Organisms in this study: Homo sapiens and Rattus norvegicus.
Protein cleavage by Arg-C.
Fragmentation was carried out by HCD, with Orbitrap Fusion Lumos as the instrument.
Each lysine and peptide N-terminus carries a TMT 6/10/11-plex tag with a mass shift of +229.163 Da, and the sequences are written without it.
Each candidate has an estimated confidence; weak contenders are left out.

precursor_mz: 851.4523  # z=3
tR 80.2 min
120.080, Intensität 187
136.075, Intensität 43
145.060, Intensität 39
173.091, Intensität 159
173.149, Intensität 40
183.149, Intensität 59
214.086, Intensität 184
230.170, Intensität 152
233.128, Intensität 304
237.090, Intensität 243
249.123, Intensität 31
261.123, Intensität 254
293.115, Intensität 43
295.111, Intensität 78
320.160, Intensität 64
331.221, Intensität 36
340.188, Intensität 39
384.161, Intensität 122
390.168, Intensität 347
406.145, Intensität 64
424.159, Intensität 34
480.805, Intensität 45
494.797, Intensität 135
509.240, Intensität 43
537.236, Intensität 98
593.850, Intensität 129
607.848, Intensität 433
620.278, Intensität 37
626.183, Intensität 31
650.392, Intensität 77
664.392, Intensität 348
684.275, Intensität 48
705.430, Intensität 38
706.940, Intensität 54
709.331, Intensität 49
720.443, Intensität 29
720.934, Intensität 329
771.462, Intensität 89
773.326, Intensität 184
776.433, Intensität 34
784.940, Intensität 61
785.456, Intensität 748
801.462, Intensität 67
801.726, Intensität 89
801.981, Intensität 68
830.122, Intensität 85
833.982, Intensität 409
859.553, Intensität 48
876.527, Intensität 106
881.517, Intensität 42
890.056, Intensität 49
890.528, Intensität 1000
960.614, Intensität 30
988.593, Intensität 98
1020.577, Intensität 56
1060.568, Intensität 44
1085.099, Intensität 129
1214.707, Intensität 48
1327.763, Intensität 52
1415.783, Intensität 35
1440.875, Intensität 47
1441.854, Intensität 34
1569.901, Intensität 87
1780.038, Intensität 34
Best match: TNGKEPELLEPIPYEFM(ox)A
Confidence: 99%
Calculated monoisotopic mass: 2551.3286 Da
Error: +2.5 ppm
Bond coverage: 12 of 17
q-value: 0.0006
Neutral mass: 2551.335 Da
Order taken from the database: N2-K4, P6-E7, P13-Y14, M17-A18
Annotated peaks:
m/z 120.080: Imm-F
m/z 136.075: Imm-Y
m/z 230.170: whole tag
m/z 233.128: PY-CO internal
m/z 237.090: y_2
m/z 261.123: PY internal
m/z 293.115: YE internal
m/z 331.221: b_1
m/z 340.188: PEL internal
m/z 384.161: y_3
m/z 390.168: PYE internal
m/z 406.145: EFM(ox)-H2O internal
m/z 424.159: EFM(ox) internal
m/z 494.797: b_5^2
m/z 537.236: PYEF internal
m/z 607.848: b_7^2
m/z 664.392: b_8^2
m/z 684.275: PYEFM(ox) internal
m/z 720.934: b_9^2
m/z 773.326: y_6
m/z 785.456: b_10^2
m/z 830.122: precursor-CH4SO^3
m/z 833.982: b_11^2
m/z 859.553: b_4
m/z 881.517: b_12-H2O^2
m/z 890.528: b_12^2
m/z 988.593: b_5
m/z 1020.577: b_14^2
m/z 1085.099: b_15^2
m/z 1214.707: b_7
m/z 1327.763: b_8
m/z 1440.875: b_9
m/z 1569.901: b_10
m/z 1780.038: b_12